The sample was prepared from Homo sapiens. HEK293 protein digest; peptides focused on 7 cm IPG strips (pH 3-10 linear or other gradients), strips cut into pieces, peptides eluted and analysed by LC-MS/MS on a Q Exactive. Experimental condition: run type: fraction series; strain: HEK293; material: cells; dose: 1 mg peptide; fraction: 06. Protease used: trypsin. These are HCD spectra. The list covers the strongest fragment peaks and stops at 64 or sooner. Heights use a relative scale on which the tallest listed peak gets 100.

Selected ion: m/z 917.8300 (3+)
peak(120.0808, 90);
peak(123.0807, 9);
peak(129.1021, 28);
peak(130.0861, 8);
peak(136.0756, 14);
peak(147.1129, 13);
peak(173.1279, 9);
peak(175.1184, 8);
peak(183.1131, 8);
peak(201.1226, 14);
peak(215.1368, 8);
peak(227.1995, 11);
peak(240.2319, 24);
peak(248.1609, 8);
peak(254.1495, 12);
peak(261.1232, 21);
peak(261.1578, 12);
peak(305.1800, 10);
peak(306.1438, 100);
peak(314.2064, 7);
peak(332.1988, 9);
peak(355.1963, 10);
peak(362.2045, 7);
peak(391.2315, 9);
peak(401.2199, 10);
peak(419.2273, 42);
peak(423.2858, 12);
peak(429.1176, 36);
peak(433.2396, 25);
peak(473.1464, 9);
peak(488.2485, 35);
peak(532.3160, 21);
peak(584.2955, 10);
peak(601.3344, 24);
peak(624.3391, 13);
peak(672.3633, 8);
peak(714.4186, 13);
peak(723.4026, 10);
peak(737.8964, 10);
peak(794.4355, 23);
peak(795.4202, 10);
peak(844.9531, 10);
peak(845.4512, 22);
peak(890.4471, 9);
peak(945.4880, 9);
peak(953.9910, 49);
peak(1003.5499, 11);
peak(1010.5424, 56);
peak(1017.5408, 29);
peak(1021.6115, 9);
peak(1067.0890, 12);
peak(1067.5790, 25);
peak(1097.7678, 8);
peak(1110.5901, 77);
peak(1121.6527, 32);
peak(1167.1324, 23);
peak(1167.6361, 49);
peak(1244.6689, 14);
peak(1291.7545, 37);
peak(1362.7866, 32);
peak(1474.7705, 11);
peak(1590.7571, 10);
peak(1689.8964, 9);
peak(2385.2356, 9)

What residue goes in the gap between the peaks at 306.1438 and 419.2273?
Peak-to-peak difference 113.0835; matches leucine or isoleucine (L/I), residue mass 113.0841.

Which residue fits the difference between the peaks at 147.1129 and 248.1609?
Spacing 101.0480 -> threonine (T), residue mass 101.0477.

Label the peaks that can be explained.
  120.0808 F immonium
  129.1021 y1-H2O
  130.0861 y1-NH3
  147.1129 y1
  173.1279 int. LS-CO
  183.1131 int. LS-H2O
  201.1226 int. LS
  248.1609 y2
  261.1578 int. FL
  306.1438 b3
  314.2064 int. LLS
  332.1988 int. AFL
  362.2045 y3
  391.2315 a4
  401.2199 b4-H2O
  419.2273 b4
  433.2396 y4
  532.3160 b5
  601.3344 b6-H2O
  714.4186 b7-H2O
  737.8964 y14²⁺
  795.4202 y15²⁺
  844.9531 y16²⁺
  945.4880 y18-NH3²⁺
  953.9910 y18²⁺
  1010.5424 y19²⁺
  1017.5408 y10
  1067.0890 y20²⁺
  1110.5901 b21²⁺
  1167.1324 y22²⁺
  1167.6361 y22²⁺+i
  1244.6689 y12
  1474.7705 y14

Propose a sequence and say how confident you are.
SAFLLSILAFVDMVARPSMGLVANTK (99%)